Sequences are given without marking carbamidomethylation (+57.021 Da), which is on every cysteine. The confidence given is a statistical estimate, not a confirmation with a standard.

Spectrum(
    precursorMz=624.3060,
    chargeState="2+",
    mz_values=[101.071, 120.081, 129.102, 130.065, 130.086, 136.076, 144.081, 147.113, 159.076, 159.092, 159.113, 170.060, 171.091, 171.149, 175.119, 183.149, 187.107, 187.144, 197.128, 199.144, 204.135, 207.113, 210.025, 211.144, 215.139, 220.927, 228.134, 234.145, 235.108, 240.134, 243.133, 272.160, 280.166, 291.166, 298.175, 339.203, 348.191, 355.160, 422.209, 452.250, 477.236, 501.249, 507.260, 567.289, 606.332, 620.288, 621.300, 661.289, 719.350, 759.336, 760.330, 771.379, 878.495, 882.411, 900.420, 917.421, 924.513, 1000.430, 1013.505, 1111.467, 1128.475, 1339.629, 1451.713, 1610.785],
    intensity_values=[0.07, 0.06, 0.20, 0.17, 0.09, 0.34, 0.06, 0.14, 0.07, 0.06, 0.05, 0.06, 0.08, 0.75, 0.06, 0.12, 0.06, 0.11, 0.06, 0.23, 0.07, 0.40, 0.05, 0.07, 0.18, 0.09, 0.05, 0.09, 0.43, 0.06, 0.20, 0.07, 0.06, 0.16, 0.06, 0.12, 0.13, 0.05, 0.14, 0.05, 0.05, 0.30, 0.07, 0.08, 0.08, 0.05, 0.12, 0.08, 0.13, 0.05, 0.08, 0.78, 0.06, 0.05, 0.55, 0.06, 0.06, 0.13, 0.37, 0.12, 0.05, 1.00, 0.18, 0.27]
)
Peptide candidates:
  AYLEFGGTAYR | 0.99
PTMs: none
Elemental formula: C58H82N14O17
Calculated mass: 1246.5982 Da
Mass error: -0.6 ppm
Share of listed intensity explained: 33%
Cleavages seen: 5 of 10
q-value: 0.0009
Measured neutral mass: 1246.597 Da
Identified fragments:
120.081  F immonium
136.076  Y immonium
175.119  y1
207.113  a2
235.108  b2
348.191  b3
477.236  b4
507.260  y9++
567.289  y5
771.379  y7
882.411  y8-H2O
900.420  y8
1013.505  y9

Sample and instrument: Enzyme used for proteolysis: trypsin. Note that fragments of known charge are reported as if singly charged.